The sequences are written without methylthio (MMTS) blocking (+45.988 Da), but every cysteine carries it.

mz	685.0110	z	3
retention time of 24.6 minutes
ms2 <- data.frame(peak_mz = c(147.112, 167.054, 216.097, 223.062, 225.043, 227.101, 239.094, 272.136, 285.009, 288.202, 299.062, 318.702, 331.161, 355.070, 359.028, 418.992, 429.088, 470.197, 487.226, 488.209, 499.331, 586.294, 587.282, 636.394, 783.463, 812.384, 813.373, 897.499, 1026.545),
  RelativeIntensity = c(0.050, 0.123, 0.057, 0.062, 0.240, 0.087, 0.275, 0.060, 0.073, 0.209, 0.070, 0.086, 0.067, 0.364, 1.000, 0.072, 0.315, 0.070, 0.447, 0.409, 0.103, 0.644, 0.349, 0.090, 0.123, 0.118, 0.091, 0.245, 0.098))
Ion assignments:
m/z 147.112: y1 +K
m/z 499.331: y4 +RPV
m/z 636.394: y5 +H
m/z 318.702: y5²⁺
m/z 783.463: y6 +F
m/z 897.499: y7 +N
m/z 272.136: b2 +RN(+0.98)
m/z 488.209: b4 +TD
m/z 587.282: b5 +V
m/z 813.373: b7 +PE
m/z 470.197: b4-H2O
Sequence: RN(+0.98)TDVPESQQNFHRPVK
Chance of being right: 0.45
Competing matches: RNTDVPESQQ(+0.98)NFHRPVK, probability 0.25; RNTDVPESQQN(+0.98)FHRPVK, probability 0.15
The peaks do not settle the modification site.
Protein: PHD finger protein 3 (PHF3, Q92576) | Observed mass: 2052.011 Da

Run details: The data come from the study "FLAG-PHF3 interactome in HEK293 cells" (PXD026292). The material is from Homo sapiens. The sample: strain: HEK293T; material: cells (anti-FLAG immunoprecipitate); time: 48 h after transfection; extract: glycine eluate, trypsin digest. Digestion protease: trypsin. Note that the data were acquired on Q Exactive with HCD fragmentation.